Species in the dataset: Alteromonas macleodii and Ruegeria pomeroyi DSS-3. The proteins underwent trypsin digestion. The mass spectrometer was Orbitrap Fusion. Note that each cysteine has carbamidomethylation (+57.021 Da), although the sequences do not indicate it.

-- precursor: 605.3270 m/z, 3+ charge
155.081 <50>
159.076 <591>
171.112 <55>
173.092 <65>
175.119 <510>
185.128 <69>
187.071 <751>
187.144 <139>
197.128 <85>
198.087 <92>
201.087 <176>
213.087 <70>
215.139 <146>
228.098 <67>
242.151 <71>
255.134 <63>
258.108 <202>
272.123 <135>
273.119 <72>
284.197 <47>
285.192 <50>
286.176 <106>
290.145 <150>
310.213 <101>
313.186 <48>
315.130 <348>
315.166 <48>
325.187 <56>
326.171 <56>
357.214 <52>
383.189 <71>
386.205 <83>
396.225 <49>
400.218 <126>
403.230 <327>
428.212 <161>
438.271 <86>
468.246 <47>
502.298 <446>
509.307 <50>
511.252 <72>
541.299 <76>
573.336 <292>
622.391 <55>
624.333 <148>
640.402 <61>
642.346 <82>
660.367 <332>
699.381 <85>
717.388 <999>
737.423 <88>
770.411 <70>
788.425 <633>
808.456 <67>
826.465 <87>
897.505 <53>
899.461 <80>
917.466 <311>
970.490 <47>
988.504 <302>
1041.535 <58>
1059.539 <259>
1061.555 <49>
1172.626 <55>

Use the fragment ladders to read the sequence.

The precursor has m/z 605.3270 and charge 3+, which gives a neutral mass of 1812.959 Da.

y-ion ladder, read starting at the C-terminus, from H2O plus a proton (19.018):
y1 175.119: +156.101 = R
y2 290.145: +115.026 = D
y3 403.230: +113.085 = L/I
y4 502.298: +99.068 = V
y5 573.336: +71.038 = A
y6 660.367: +87.031 = S
y7 717.388: +57.021 = G
y8 788.425: +71.037 = A
y9 917.466: +129.041 = E
y10 988.504: +71.038 = A
y11 1059.539: +71.035 = A
y12 1172.626: +113.087 = L/I
From: last y ion; to: whole peptide (MH+); difference: 641.34 = residues left unassigned

The b series is read from the N-terminus and starts from a proton (1.007):
b ion 187.071: +186.064 = possibly W, or A + D, or E + G (order not shown)
b ion 258.108: +71.037 = A
b ion 315.130: +57.022 = G
b ion 428.212: +113.082 = L/I
b ion 541.299: +113.087 = L/I
b ion 642.346: +101.047 = T
b ion 826.465: +184.119 = possibly A + L/I (order not shown)
b ion 897.505: +71.040 = A

That gives (186.064 Da)AGLLTLAAEAGSAVLDR; these steps do not settle the rest. Mass does not tell L from I, so L stands for either.

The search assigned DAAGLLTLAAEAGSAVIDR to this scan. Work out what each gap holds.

DA weighs 186.064, for the gap of 186.064.
Its calculated mass is 1812.958 Da, and the precursor gives 1812.959.

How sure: 0.99
Peak identities:
a2 159.076
GL internal 171.112
AE-28 internal 173.092
y1 175.119
LA internal 185.128
b2 187.071
LT-28 internal 187.144
LT-18 internal 197.128
AE internal 201.087
LT internal 215.139
AGL internal 242.151
b3 258.108
AAE internal 272.123
y2-17 273.119
GLL internal 284.197
TLA internal 286.176
y2 290.145
AAGL internal 313.186
b4 315.130
GSAV internal 315.166
TLAA internal 357.214
y3-17 386.205
a5 400.218
y3 403.230
b5 428.212
y4 502.298
b6 541.299
y5 573.336
b7-18 624.333
b7 642.346
y6 660.367
y7-18 699.381
y7 717.388
b8-18 737.423
y8-18 770.411
y8 788.425
b9-18 808.456
b9 826.465
b10 897.505
y9-18 899.461
y9 917.466
y10-18 970.490
y10 988.504
y11-18 1041.535
y11 1059.539
y12 1172.626